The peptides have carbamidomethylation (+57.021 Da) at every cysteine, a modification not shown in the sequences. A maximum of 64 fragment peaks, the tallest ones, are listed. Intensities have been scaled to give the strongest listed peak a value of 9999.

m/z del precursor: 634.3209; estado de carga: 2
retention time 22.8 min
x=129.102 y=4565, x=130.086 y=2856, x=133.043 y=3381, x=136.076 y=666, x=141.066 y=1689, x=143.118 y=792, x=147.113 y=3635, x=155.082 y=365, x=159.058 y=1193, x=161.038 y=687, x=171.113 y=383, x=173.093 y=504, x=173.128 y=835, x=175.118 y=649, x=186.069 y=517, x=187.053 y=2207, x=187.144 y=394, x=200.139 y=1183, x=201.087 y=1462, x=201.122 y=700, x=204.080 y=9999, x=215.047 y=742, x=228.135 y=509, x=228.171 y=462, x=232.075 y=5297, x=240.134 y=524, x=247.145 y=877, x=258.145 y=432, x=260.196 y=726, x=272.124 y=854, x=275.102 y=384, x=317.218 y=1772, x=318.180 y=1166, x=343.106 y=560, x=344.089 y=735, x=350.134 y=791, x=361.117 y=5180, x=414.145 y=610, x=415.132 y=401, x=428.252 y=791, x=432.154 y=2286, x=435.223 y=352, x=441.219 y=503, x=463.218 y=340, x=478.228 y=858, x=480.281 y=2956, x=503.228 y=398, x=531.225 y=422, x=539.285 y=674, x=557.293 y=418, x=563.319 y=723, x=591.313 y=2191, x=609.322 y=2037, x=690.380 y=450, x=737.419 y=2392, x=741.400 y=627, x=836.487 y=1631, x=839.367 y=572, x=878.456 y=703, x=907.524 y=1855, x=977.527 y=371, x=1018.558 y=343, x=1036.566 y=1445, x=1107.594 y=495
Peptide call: CAEAVKEYGIK
Estimated probability: 0.99
Chemical formula: C55H90N14O18S
Theoretical neutral mass: 1266.6278 Da
Intensity explained: 76%
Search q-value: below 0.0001
Protein match: Small ribosomal subunit protein uS11 (rpsK, B4F1K7)
Organism: Proteus mirabilis
Order not fixed by the main ion series: none
Identified fragments: 129.10 [y1-H2O], 130.09 [y1-NH3], 133.04 [a1], 136.08 [immonium Y], 143.12 [internal-AV-CO], 147.11 [y1], 171.11 [internal-AV], 173.09 [internal-AE-CO], 201.09 [internal-AE], 204.08 [a2], 228.17 [internal-VK], 232.08 [b2], 240.13 [internal-KE-H2O], 258.15 [internal-KE], 260.20 [y2], 272.12 [internal-AEA], 317.22 [y3], 343.11 [b3-H2O], 350.13 [internal-EYG], 361.12 [b3], 414.15 [b4-H2O], 428.25 [internal-EAVK], 432.15 [b4], 463.22 [internal-EYGI], 478.23 [internal-KEYG], 480.28 [y4], 503.23 [a5], 531.23 [b5], 591.31 [y5-H2O], 609.32 [y5], 737.42 [y6], 836.49 [y7], 907.52 [y8], 1018.56 [y9-H2O], 1036.57 [y9], 1107.59 [y10]

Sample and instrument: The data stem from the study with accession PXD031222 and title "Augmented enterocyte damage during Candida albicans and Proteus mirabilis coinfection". Species in the dataset: Candida albicans and Proteus mirabilis HI4320. Recorded for this sample: strain: HI4320; medium: KBM cell culture medium; treatment: none (unconditioned medium); time: 5 h. Protease: trypsin. Mass spectrometer used: Q Exactive HF.